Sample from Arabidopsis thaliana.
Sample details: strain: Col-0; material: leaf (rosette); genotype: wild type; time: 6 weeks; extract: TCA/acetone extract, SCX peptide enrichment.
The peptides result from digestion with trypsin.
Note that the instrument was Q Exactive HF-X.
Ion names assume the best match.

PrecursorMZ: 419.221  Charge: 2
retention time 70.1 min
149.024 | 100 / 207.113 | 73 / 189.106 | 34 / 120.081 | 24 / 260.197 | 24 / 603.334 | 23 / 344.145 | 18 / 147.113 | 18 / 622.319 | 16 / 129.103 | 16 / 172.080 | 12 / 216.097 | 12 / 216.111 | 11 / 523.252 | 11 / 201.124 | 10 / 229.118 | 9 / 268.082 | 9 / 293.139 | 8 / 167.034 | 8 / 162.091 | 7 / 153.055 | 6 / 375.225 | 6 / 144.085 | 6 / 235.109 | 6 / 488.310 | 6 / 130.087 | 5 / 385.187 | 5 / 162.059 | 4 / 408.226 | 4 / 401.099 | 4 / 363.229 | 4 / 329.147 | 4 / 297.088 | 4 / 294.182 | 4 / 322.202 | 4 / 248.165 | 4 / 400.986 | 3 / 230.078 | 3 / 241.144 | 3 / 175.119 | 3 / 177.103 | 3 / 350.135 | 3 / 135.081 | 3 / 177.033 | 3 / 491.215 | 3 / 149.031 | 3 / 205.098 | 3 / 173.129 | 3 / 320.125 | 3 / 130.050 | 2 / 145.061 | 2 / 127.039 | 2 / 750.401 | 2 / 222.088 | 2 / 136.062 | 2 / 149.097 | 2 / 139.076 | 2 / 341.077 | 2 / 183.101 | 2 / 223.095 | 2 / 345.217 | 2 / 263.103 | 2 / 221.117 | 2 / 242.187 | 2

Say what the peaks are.
147.113 -> y1 +K, 260.197 -> y2 +I, 375.225 -> y3 +D, 488.310 -> y4 +I, 603.334 -> y5 +D, 750.401 -> y6 +F, 235.109 -> b2 +SF, 350.135 -> b3 +D, 129.103 -> y1-H2O, 130.087 -> y1-NH3, 242.187 -> y2-H2O, 207.113 -> a2, 344.145 -> int. DID, 491.215 -> int. FDID, 120.081 -> imm F

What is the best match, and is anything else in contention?
#1 SFDIDIK - 0.99

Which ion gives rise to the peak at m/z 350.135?
m/z 350.135 is due to b3, that is, the first 3 residues (SFD), charge 1+.

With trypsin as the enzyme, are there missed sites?
No missed cleavages.